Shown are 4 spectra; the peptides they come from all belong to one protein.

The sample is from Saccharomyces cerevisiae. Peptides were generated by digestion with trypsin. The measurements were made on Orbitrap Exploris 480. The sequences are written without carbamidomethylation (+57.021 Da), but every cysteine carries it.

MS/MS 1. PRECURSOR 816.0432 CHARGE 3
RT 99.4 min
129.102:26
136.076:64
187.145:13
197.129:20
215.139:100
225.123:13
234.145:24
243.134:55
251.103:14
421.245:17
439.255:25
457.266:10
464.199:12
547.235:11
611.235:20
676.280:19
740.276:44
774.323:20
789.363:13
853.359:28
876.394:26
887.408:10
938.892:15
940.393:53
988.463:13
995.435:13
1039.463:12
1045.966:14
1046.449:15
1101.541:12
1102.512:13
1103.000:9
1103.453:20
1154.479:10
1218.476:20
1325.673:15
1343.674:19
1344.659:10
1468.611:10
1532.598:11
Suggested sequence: ELLTLSEKGDAADYSLEM[Oxidation]DDSK
Posterior probability: 99%
Ions assigned: 234.145 is y2 | 464.199 is y4 | 611.235 is y5 | 740.276 is y6 | 853.359 is y7 | 940.393 is y8 | 1103.453 is y9 | 1218.476 is y10 | 1532.598 is y14 | 938.892 is y17(2+) | 995.435 is y18(2+) | 1045.966 is y19(2+) | 243.134 is b2 | 457.266 is b4 | 1343.674 is b13 | 129.102 is y1-18 | 547.235 is y5-64 | 676.280 is y6-64 | 789.363 is y7-64 | 876.394 is y8-64 | 1039.463 is y9-64 | 1154.479 is y10-64 | 1468.611 is y14-64 | 225.123 is b2-18 | 439.255 is b4-18 | 215.139 is a2 | 251.103 is int(YS) | 136.076 is Y immonium

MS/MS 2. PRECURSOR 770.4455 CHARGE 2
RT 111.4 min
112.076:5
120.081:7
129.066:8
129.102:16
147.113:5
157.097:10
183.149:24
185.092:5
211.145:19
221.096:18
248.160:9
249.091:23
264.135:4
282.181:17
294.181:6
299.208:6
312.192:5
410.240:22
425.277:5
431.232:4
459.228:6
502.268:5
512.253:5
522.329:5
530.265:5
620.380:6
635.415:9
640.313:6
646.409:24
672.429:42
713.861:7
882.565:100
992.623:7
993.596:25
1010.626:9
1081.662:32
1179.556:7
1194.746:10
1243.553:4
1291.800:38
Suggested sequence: M[Oxidation]TPLAQPLPTLLTK
Posterior probability: 99%
Ions assigned: 147.113 is y1 | 248.160 is y2 | 672.429 is y6 | 882.565 is y8 | 1010.626 is y9 | 1081.662 is y10 | 1194.746 is y11 | 1291.800 is y12 | 646.409 is y12(2+) | 249.091 is b2 | 459.228 is b4 | 530.265 is b5 | 129.102 is y1-18 | 992.623 is y9-18 | 993.596 is y9-17 | 185.092 is b2-64 | 512.253 is b5-18 | 640.313 is b6-18 | 221.096 is a2 | 431.232 is a4 | 502.268 is a5 | 183.149 is int(PL-28) | 211.145 is int(PL) | 282.181 is int(PLA) | 294.181 is int(TPL-18) | 312.192 is int(TPL) | 410.240 is int(PLAQ) | 425.277 is int(LPTL) | 522.329 is int(PLPTL) | 620.380 is int(PLAQPL) | 635.415 is int(PLPTLL)

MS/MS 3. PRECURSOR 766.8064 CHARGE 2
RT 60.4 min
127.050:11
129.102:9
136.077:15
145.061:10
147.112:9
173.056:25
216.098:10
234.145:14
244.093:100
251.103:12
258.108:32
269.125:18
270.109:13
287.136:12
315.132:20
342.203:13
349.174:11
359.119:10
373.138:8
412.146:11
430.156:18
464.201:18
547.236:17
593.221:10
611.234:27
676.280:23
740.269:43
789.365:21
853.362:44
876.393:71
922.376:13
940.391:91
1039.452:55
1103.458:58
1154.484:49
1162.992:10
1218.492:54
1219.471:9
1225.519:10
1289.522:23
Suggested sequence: GDAADYSLEM[Oxidation]DDSK
Posterior probability: 99%
Ions assigned: 147.112 is y1 | 234.145 is y2 | 349.174 is y3 | 464.201 is y4 | 611.234 is y5 | 740.269 is y6 | 853.362 is y7 | 940.391 is y8 | 1103.458 is y9 | 1218.492 is y10 | 1289.522 is y11 | 173.056 is b2 | 244.093 is b3 | 315.132 is b4 | 430.156 is b5 | 593.221 is b6 | 922.376 is b9 | 129.102 is y1-18 | 547.236 is y5-64 | 676.280 is y6-64 | 789.365 is y7-64 | 876.393 is y8-64 | 1039.452 is y9-64 | 1154.484 is y10-64 | 1225.519 is y11-64 | 412.146 is b5-18 | 145.061 is a2 | 216.098 is a3 | 287.136 is a4 | 251.103 is int(YS) | 258.108 is int(DAA) | 373.138 is int(DAAD) | 136.077 is Y immonium

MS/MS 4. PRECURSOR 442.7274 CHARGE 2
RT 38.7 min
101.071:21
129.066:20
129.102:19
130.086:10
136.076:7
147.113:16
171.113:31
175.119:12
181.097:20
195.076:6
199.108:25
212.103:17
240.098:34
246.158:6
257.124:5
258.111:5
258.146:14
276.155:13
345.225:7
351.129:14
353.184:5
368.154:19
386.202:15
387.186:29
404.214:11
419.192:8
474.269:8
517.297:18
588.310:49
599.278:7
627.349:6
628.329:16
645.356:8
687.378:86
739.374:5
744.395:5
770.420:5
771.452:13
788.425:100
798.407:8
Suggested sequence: [Gln->pyro-Glu]-QQQLQEK
Posterior probability: 99%
Ions assigned: 147.113 is y1 | 276.155 is y2 | 404.214 is y3 | 517.297 is y4 | 645.356 is y5 | 240.098 is b2 | 368.154 is b3 | 129.102 is y1-18 | 130.086 is y1-17 | 258.146 is y2-18 | 386.202 is y3-18 | 387.186 is y3-17 | 627.349 is y5-18 | 628.329 is y5-17 | 351.129 is b3-17 | 212.103 is a2 | 101.071 is Q immonium

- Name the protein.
  Protein PET54 (PET54, P10834).

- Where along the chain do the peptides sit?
  QQQLQEK (43-49), MTPLAQPLPTLLTK (135-148), ELLTLSEKGDAADYSLEMDDSK (264-285), GDAADYSLEMDDSK (272-285).

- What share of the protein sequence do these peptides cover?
  Residue count: 43 covered of 293 total (15%).